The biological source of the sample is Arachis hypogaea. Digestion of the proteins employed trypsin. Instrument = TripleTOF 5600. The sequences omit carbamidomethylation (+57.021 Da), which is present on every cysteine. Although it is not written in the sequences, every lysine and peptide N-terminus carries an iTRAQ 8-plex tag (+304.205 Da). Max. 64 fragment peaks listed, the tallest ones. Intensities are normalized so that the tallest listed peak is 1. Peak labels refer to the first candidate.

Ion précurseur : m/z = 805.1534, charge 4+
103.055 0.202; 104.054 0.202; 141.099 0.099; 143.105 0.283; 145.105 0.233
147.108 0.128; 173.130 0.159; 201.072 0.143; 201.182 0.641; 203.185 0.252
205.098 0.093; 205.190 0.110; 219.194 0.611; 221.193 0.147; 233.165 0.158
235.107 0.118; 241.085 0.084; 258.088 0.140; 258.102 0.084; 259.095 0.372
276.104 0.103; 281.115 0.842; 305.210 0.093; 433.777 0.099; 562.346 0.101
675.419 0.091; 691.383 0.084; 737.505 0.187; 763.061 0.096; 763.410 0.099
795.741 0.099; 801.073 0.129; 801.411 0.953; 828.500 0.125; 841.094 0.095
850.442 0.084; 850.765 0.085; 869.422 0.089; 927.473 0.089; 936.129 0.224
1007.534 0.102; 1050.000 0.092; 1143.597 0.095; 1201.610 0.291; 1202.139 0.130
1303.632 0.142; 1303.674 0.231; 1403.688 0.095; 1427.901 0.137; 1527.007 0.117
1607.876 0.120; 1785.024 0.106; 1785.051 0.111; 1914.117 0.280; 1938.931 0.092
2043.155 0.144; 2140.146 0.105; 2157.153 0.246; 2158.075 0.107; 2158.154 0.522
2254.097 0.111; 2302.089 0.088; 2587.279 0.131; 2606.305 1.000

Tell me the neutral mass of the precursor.
Neutral mass: 3216.584 Da; formula: (m/z − 1.00728) × 4.

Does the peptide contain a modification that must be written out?
The answer is no.

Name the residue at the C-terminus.
D (aspartate).

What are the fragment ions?
- y2 +FD, 281.115
- b1 +K, 737.505
- b2++ +E, 433.777
- b4 +EK, 1427.901
- b6++ +VE, 828.500
- b7 +E, 1785.051
- b8 +E, 1914.117
- b9 +E, 2043.155
- b10 +D, 2158.154
- b11+++ +E, 763.061
- b12++ +D, 1201.610
- b12+++, 801.411
- b13+++ +F, 850.442
- b14 +G, 2606.305
- b14++, 1303.674
- b10-H2O, 2140.146
- b16-H2O++, 1403.688
- internal FG, 205.098
- internal EK, 562.346
- imm(M), 104.054
- whole tag, 305.210

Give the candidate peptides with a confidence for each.
KEEKVEEEEDEDFGMSLFD (confidence 99%)

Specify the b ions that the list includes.
b1, b2, b4, b6, b7, b8, b9, b10, b11, b12, b13 and b14.